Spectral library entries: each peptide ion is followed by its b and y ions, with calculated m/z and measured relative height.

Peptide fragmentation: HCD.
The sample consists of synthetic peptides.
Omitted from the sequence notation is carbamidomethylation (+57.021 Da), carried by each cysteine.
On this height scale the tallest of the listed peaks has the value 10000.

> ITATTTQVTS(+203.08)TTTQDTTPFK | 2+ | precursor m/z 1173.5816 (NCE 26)
391.234   10000 y3, 492.282   2000 y4, 708.356   1801 y6, 717.378   4299 b7, 816.446   7500 b8, 917.494   1400 b9,
1038.510   3601 y9, 1139.558   2400 y10, 1429.669   1600 y11, 1530.717   2200 y12

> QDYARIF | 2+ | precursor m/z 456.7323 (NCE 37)
166.086   10000 y1, 244.093   200 b2, 279.170   400 y2, 317.651   900 b5(2+), 374.193   1600 b6(2+), 435.271   1600 y3,
506.309   4500 y4, 669.372   3899 y5, 747.378   900 b6, 784.399   1300 y6

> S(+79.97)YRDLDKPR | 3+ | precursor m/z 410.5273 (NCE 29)
136.589   300 y2(2+), 175.119   1801 y1, 200.637   1000 y3(2+), 258.150   800 y4(2+), 272.172   10000 y2, 314.692   2200 y5(2+),
400.267   3301 y3, 450.257   1000 y7(2+), 515.294   3799 y4, 531.788   700 y8(2+), 602.197   200 b4

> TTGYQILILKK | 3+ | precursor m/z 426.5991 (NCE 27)
147.113   1700 y1, 203.103   3701 b2, 251.192   700 y4(2+), 260.124   300 b3, 275.208   3000 y2, 307.734   1100 y5(2+),
364.276   300 y6(2+), 388.292   4099 y3, 423.187   600 b4, 428.305   1300 y7(2+), 501.376   7500 y4, 509.837   1700 y8(2+),
538.347   10000 y9(2+), 551.246   1801 b5, 588.871   4800 y10(2+), 614.460   5698 y5, 664.330   900 b6, 727.544   2700 y6,
855.603   1500 y7, 1018.666   100 y8

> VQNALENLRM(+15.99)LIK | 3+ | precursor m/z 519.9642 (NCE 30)
147.113   1100 y1, 228.134   2400 b2, 260.197   500 y2, 342.177   200 b3, 413.214   200 b4, 452.276   300 y7(2+),
516.797   1100 y8(2+), 519.788   300 b9(2+), 573.339   1400 y9(2+), 593.306   200 b10(2+), 608.858   1801 y10(2+), 665.879   10000 y11(2+),
676.417   200 y5, 729.909   2600 y12(2+), 903.544   200 y7, 1032.587   300 y8, 1145.671   200 y9

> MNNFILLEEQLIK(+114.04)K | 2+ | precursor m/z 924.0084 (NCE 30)
147.113   200 y1, 246.091   3701 b2, 360.134   5698 b3, 389.251   9502 y2, 502.335   3101 y3, 507.202   6699 b4,
615.419   1801 y4, 620.286   2600 b5, 733.370   1400 b6, 743.477   1500 y5, 846.454   800 b7, 858.488   500 y13(2+),
872.520   3301 y6, 975.497   500 b8, 1001.563   6099 y7, 1104.539   300 b9, 1114.647   6899 y8, 1227.731   10000 y9,
1232.598   500 b10, 1340.815   4199 y10, 1345.682   500 b11, 1487.883   800 y11, 1601.926   700 y12

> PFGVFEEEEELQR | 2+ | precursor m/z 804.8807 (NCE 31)
175.119   2500 y1, 245.128   3601 b2, 302.150   6401 b3, 401.218   2400 b4, 416.262   1200 y3, 545.304   1100 y4,
548.287   600 b5, 674.347   1200 y5, 803.389   1801 y6, 932.432   3201 y7, 1061.475   3999 y8, 1208.543   10000 y9,
1307.611   1100 y10, 1364.633   5801 y11, 1511.701   1899 y12

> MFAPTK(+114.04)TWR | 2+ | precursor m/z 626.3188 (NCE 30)
175.119   800 y1, 279.116   4199 b2, 350.153   2200 b3, 361.198   300 y2, 403.219   400 y5(2+), 451.746   8398 y6(2+),
462.246   800 y3, 487.264   3899 y7(2+), 560.799   300 y8(2+), 704.384   600 y4, 805.432   1300 y5, 902.484   10000 y6,
973.521   5601 y7, 1120.590   900 y8

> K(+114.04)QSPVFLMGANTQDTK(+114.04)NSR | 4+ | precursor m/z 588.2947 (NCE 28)
175.119   2200 y1, 262.151   1400 y2, 371.204   1400 b2, 376.194   2600 y3, 401.216   1500 b6(2+), 458.236   2400 b3,
481.736   800 y7(2+), 532.260   2100 y8(2+), 555.289   1200 b4, 589.281   2200 y9(2+), 618.332   2000 y4, 624.800   1801 y10(2+),
653.311   5801 y11(2+), 654.357   7998 b5, 718.831   5200 y12(2+), 719.379   4900 y5, 801.425   10000 b6, 816.396   2000 b14(2+),
834.406   6699 y6, 914.509   4399 b7, 962.465   4399 y7, 1063.513   3101 y8, 1177.556   1200 y9

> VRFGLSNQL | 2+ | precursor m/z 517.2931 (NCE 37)
132.102   3501 y1, 256.177   3301 b2, 260.160   500 y2, 330.695   500 b6(2+), 387.716   700 b7(2+), 403.245   600 b3,
460.267   4800 b4, 573.351   10000 b5, 660.383   5000 b6, 774.426   7300 b7, 902.484   1700 b8

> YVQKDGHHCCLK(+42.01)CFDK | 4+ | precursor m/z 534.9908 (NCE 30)
147.113   1801 y1, 262.140   2400 y2, 263.139   1700 b2, 285.123   900 y4(2+), 370.176   700 y5(2+), 391.198   600 b3,
409.208   2400 y3, 426.718   100 y6(2+), 429.178   600 b10(3+), 483.233   300 b8(2+), 501.881   1300 y11(3+), 523.575   500 b12(3+),
540.224   100 y12(3+), 563.248   600 b9(2+), 569.239   10000 y4, 582.922   700 y13(3+), 586.748   800 y8(2+), 625.608   1200 y14(3+),
625.941   1500 b14(3+), 634.320   900 b5, 643.264   3401 b10(2+), 655.278   1000 y9(2+), 658.631   3201 y15(3+), 699.806   3401 b11(2+),
723.807   300 y10(2+), 739.344   4399 y5, 752.318   700 y11(2+), 784.858   1700 b12(2+), 809.832   1200 y12(2+), 828.400   500 b7,
852.428   800 y6, 864.874   800 b13(2+), 873.879   1300 y13(2+), 965.459   300 b8, 1012.459   300 y7, 1172.490   300 y8

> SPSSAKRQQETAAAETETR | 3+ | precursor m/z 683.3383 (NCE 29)
175.119   882 y1, 185.092   3678 b2, 272.124   1176 b3, 276.167   5148 y2, 359.156   588 b4, 405.209   441 y3,
421.728   294 b8(2+), 430.193   588 b5, 485.757   1029 b9(2+), 506.257   2500 y4, 550.278   3089 b10(2+), 558.288   294 b6,
600.802   2647 b11(2+), 635.299   3089 y5, 636.321   3678 b12(2+), 671.839   3529 b13(2+), 706.337   5445 y6, 707.358   3089 b14(2+),
714.389   294 b7, 745.863   2795 y13(2+), 771.879   1765 b15(2+), 777.374   6033 y7, 809.911   3529 y14(2+), 822.403   735 b16(2+),
842.448   441 b8, 845.429   2941 y15(2+), 848.411   3824 y8, 886.924   2059 b17(2+), 888.945   5737 y16(2+), 932.461   10000 y17(2+),
937.448   441 b18(2+), 949.458   3235 y9, 970.506   147 b9, 980.988   588 y18(2+), 1078.501   882 y10, 1099.549   294 b10,
1206.560   294 y11